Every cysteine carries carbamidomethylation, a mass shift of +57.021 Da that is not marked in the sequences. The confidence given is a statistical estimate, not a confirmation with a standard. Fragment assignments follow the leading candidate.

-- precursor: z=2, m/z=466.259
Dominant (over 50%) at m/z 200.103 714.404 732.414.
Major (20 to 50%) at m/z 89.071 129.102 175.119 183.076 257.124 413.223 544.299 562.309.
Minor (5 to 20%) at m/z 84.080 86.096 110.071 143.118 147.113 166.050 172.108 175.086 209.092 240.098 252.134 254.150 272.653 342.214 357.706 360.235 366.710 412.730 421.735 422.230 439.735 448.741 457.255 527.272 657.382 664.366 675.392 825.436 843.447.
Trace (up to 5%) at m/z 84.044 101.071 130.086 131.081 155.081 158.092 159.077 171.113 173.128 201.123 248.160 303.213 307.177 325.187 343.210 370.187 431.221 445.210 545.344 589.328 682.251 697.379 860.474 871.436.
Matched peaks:
Imm-Q-NH3 84.04
Imm-K-NH3 84.08
Imm-L/I 86.10
Imm-Q 101.07
int(GI-CO) 143.12
y1-NH3 158.09
int(GI) 171.11
a2 172.11
y1 175.12
b2-NH3 183.08
b2 200.10
b3-NH3 240.10
b3 257.12
y2 303.21
y3-NH3 343.21
y3 360.24
y6++ 366.71
y7-NH3++ 422.23
parent-H2O++ 457.26
y4-H2O 544.30
y4 562.31
y5 675.39
y6 732.41
y7-NH3 843.45
y7 860.47
Match: AQGIW(ox)GKR
P(correct): 90%
Formula: C41H66N14O11
Observed mass: 930.503 Da
Residues the ladder does not order: none

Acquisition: Taxonomy: Prevotella intermedia ATCC 25611 = DSM 20706. Conditions of this sample: strain: ATCC 25611. Protein cleavage by trypsin. Data were collected on Orbitrap Fusion Lumos.